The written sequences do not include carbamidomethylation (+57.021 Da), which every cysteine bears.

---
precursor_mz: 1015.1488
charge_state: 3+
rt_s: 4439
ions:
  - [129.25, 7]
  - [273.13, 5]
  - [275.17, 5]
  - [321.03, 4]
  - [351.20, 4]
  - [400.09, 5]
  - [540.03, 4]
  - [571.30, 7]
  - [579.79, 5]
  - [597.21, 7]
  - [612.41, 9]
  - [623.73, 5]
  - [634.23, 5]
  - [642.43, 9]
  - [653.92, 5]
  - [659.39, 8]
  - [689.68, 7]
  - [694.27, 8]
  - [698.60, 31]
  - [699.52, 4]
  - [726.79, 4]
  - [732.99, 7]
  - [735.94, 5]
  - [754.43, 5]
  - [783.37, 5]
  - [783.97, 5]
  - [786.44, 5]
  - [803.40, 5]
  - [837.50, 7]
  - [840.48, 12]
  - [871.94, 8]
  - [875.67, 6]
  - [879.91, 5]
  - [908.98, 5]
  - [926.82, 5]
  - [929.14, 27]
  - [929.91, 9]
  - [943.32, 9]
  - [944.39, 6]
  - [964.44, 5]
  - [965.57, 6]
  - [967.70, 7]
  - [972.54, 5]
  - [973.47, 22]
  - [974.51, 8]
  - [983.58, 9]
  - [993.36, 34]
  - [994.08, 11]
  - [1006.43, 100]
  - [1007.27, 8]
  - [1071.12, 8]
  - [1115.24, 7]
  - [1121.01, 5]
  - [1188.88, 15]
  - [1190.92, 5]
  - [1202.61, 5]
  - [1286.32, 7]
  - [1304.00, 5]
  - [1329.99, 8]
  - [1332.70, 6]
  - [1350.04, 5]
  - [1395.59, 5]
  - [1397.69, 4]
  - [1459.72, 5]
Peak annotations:
275.17  y2
612.41  y17-H2O+++ or y17-NH3+++
694.27  b6
698.60  y13++
943.32  y26+++
965.57  b9
967.70  b18++
973.47  y9
974.51  y9 isotope
983.58  y18++
1332.70  y25++
1395.59  y13
Sequences that fit:
1) [+27.9949]-STYGKEGDVLNLDIDPSTHPAWTGGEQK - 35%
2) anything else - 65%

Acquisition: The biological material was derived from Methylorubrum extorquens PA1. Protease: trypsin. Instrument and fragmentation method: Orbitrap Fusion, HCD. Fragments were measured at unit resolution, so match them within 0.5 m/z.